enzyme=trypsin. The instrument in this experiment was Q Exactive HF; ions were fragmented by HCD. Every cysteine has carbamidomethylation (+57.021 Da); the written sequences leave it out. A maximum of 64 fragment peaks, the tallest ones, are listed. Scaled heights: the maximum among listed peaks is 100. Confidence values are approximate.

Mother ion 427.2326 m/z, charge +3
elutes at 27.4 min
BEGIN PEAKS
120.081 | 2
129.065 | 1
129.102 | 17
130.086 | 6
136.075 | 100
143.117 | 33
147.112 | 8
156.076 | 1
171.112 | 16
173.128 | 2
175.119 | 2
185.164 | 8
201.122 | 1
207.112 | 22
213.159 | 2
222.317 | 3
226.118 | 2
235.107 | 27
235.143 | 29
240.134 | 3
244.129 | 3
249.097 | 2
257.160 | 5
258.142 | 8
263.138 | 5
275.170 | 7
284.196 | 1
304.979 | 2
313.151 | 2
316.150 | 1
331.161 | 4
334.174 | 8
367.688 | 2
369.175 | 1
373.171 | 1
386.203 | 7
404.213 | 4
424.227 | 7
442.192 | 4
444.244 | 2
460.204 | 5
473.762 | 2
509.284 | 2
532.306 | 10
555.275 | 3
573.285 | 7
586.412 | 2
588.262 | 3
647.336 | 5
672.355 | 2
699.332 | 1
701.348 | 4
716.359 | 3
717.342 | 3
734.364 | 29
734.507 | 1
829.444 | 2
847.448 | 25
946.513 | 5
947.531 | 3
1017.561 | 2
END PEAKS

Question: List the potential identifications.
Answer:
1) VYAVLSDKEQK [firm]

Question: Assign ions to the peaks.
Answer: {"129.102": "y1-18", "130.086": "y1-17", "136.075": "imm(Y)", "143.117": "AV-28 internal", "147.112": "y1", "171.112": "AV internal", "173.128": "LS-28 internal", "185.164": "VL-28 internal", "201.122": "LS internal", "207.112": "YA-28 internal", "213.159": "VL internal", "235.107": "YA internal", "235.143": "a2", "244.129": "DK internal", "257.160": "y2-18", "258.142": "y2-17", "263.138": "b2", "275.170": "y2", "284.196": "AVL internal", "313.151": "SDK-18 internal", "316.150": "LSD internal", "331.161": "SDK internal", "334.174": "b3", "367.688": "y6^2", "373.171": "DKE internal", "386.203": "y3-18", "404.213": "y3", "424.227": "y7^2", "444.244": "LSDK internal", "460.204": "SDKE internal", "473.762": "y8^2", "509.284": "y9^2", "532.306": "y4", "647.336": "y5", "716.359": "y6-18", "717.342": "y6-17", "734.364": "y6", "829.444": "y7-18", "847.448": "y7", "946.513": "y8", "1017.561": "y9"}

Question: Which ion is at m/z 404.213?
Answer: m/z: 404.213 | Ion: y3 | Description: the last 3 residues (EQK), charge 1+